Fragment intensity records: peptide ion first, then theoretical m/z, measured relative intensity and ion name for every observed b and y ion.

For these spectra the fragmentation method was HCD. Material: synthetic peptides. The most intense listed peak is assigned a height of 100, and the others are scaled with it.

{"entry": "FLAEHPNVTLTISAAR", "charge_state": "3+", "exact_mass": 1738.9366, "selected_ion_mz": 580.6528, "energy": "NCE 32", "ions": {"175.119": [82, "y1+"], "246.156": [12, "y2+"], "261.160": [43, "b2+"], "309.682": [4, "y6++"], "317.193": [17, "y3+"], "332.197": [4, "b3+"], "404.225": [100, "y4+"], "505.259": [13, "b9++"], "517.309": [69, "y5+"], "598.298": [17, "b5+"], "618.357": [47, "y6+"], "640.359": [11, "y12++"], "668.867": [7, "b12++"], "712.383": [11, "b13++"], "731.441": [31, "y7+"], "740.399": [31, "y14++"], "796.941": [20, "y15++"], "809.394": [5, "b7+"], "832.489": [21, "y8+"], "908.462": [9, "b8+"], "931.557": [5, "y9+"], "1009.510": [12, "b9+"], "1122.594": [3, "b10+"], "1142.653": [29, "y11+"], "1223.642": [6, "b11+"]}}

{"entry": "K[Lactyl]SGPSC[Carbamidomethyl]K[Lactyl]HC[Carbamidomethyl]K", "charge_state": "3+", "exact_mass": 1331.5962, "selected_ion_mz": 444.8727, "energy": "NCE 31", "ions": {"147.113": [100, "y1+"], "173.092": [19, "b3++"], "288.155": [27, "b2+"], "345.177": [37, "b3+"], "444.202": [29, "y3+"], "494.721": [5, "y7++"], "529.262": [18, "b5+"], "593.753": [8, "b9++"], "689.292": [5, "b6+"], "804.349": [8, "y5+"], "1132.487": [1, "y9+"]}}

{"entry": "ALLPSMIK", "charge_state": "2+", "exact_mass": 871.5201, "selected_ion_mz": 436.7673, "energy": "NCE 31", "ions": {"147.113": [51, "y1+"], "185.128": [71, "b2+"], "260.197": [63, "y2+"], "288.165": [16, "y5++"], "298.213": [4, "b3+"], "344.707": [4, "y6++"], "391.237": [5, "y3+"], "478.269": [7, "y4+"], "575.322": [100, "y5+"], "613.338": [1, "b6+"], "688.406": [36, "y6+"], "726.422": [1, "b7+"], "801.490": [3, "y7+"]}}

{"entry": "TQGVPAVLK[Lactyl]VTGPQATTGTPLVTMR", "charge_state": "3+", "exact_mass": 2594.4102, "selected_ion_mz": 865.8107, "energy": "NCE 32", "ions": {"175.119": [20, "y1+"], "230.114": [45, "b2+"], "287.135": [88, "b3+"], "306.159": [3, "y2+"], "358.710": [10, "y6++"], "386.203": [40, "b4+"], "483.256": [3, "b5+"], "506.276": [32, "y4+"], "554.293": [8, "b6+"], "653.362": [6, "b7+"], "716.412": [18, "y6+"], "765.901": [14, "y15++"], "766.446": [22, "b8+"], "874.482": [100, "y8+"], "1076.577": [44, "y10+"], "1147.614": [53, "y11+"], "1372.725": [8, "y13+"], "1429.747": [5, "y14+"], "1530.794": [14, "y15+"], "1629.863": [35, "y16+"]}}

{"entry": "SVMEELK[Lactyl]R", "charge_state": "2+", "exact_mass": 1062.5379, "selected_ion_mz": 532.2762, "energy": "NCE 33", "ions": {"175.119": [12, "y1+"], "187.108": [26, "b2+"], "318.148": [2, "b3+"], "373.706": [1, "y5++"], "375.235": [8, "y2+"], "439.226": [4, "y6++"], "447.191": [1, "b4+"], "488.319": [16, "y3+"], "617.362": [38, "y4+"], "746.404": [56, "y5+"], "877.445": [100, "y6+"], "976.513": [1, "y7+"]}}

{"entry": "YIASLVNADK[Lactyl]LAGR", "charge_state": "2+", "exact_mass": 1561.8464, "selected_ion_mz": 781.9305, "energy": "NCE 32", "ions": {"175.119": [78, "y1+"], "232.140": [21, "y2+"], "277.155": [100, "b2+"], "303.178": [13, "y3+"], "348.192": [20, "b3+"], "416.262": [39, "y4+"], "435.224": [39, "b4+"], "458.746": [7, "y8++"], "508.280": [7, "y9++"], "616.378": [20, "y5+"], "647.376": [4, "b6+"], "731.405": [10, "y6+"], "802.442": [12, "y7+"], "832.456": [5, "b8+"], "916.485": [84, "y8+"], "1015.553": [68, "y9+"], "1128.637": [16, "y10+"], "1147.599": [4, "b10+"], "1215.669": [27, "y11+"], "1286.706": [57, "y12+"]}}